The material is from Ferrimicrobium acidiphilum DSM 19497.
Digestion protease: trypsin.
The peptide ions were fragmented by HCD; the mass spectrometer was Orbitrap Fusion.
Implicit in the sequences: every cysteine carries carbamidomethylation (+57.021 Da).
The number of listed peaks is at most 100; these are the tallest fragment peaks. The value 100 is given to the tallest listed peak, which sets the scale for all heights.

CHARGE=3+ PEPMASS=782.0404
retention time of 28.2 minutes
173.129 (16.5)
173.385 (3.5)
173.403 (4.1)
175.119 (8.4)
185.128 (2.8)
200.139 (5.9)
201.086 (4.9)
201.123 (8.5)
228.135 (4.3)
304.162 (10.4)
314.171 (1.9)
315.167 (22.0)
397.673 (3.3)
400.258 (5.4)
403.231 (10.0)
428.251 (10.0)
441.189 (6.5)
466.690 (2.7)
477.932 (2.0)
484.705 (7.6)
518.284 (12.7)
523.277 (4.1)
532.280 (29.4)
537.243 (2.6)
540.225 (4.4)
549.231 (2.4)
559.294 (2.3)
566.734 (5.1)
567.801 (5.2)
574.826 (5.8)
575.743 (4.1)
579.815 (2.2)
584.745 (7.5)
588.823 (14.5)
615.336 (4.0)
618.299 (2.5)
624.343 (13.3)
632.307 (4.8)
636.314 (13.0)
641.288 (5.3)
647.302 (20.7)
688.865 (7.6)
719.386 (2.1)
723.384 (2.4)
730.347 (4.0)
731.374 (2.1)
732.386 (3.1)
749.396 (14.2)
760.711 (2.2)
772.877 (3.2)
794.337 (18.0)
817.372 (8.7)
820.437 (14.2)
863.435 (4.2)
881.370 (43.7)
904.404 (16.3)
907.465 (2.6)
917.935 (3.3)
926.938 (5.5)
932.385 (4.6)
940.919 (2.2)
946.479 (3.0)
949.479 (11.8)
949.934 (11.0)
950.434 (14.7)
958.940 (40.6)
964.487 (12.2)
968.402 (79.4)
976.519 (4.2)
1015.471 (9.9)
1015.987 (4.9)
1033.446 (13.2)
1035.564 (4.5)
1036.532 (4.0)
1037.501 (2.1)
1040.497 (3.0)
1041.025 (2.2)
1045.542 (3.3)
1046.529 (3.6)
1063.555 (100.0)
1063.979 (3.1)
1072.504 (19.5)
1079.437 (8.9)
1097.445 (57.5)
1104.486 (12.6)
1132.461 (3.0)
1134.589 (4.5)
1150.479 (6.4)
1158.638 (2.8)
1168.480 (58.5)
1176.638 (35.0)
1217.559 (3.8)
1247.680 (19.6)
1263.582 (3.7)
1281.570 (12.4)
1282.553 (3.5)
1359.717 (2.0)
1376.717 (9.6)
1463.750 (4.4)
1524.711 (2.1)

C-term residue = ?
Arginine, R.

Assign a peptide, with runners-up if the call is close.
SLNLPGHTSGVIAESSM[+15.9949]DEVER [99%]

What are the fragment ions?
y1 at 175.119, y2 at 304.162, y3 at 403.231, y4 at 532.280, y5 at 647.302, y6 at 794.337, y6++ at 397.673, y7 at 881.370, y7++ at 441.189, y8 at 968.402, y8++ at 484.705, y9 at 1097.445, y9++ at 549.231, y10 at 1168.480, y10++ at 584.745, y11 at 1281.570, y11++ at 641.288, y18++ at 958.940, y20++ at 1072.504, b2 at 201.123, b3 at 315.167, b4 at 428.251, b7 at 719.386, b8 at 820.437, b9 at 907.465, b10 at 964.487, b11 at 1063.555, b12 at 1176.638, b12++ at 588.823, b13 at 1247.680, b13++ at 624.343, b14 at 1376.717, b14++ at 688.865, b15 at 1463.750, b15++ at 732.386, y7-CH4SO at 817.372, y8-CH4SO at 904.404, y9-CH4SO at 1033.446, y9-H2O at 1079.437, y9-H2O++ at 540.225, y10-CH4SO at 1104.486, y10-H2O at 1150.479, y10-H2O++ at 575.743, y18-CH4SO++ at 926.938, y18-H2O++ at 949.934, y18-NH3++ at 950.434, y20-CH4SO++ at 1040.497, b10-H2O at 946.479, b11-H2O at 1045.542, b11-NH3 at 1046.529, b11-H2O++ at 523.277, b12-H2O at 1158.638, b12-H2O++ at 579.815, b13-H2O++ at 615.336, a2 at 173.129, a4 at 400.258, a11 at 1035.564, parent-CH4SO+++ at 760.711, IA internal at 185.128, LN-CO internal at 200.139, AE internal at 201.086, LN internal at 228.135, IAE internal at 314.171, PGHTSG internal at 537.243

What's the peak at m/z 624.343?
m/z 624.343: b13++, the first 13 residues (SLNLPGHTSGVIA), charge 2+.

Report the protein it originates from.
Uncharacterized protein (FEAC_13850, A0A0D8FUC5), residues 148 to 169.